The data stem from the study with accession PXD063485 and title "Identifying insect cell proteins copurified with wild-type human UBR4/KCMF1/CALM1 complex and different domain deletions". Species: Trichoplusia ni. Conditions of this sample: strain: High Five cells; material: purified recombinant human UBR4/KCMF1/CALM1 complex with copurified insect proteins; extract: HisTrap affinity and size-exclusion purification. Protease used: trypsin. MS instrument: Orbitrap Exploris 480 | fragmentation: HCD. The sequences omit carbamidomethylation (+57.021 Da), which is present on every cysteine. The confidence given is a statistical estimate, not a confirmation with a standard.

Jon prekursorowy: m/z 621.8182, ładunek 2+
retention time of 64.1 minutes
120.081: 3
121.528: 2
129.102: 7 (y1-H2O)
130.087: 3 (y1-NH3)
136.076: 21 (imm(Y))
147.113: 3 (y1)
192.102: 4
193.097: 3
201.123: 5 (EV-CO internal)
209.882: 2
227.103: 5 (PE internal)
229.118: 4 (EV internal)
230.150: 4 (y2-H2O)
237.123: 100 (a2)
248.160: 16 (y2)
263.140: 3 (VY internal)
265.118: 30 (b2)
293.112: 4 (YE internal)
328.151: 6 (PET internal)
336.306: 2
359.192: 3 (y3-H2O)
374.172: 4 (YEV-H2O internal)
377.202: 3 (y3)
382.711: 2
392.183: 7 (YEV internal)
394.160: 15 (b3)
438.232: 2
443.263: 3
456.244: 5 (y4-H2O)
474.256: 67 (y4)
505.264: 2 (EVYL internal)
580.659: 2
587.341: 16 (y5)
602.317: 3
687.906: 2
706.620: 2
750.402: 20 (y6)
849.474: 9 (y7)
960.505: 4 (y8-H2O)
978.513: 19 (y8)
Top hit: TYEVYLPETK 99%
Molecular formula: C58H87N11O19
Theoretical neutral mass: 1241.6180 Da
Mass error: +3.1 ppm
Share of listed intensity explained: 92%
Observed mass: 1241.622 Da
Order not fixed by the main ion series: T1-Y2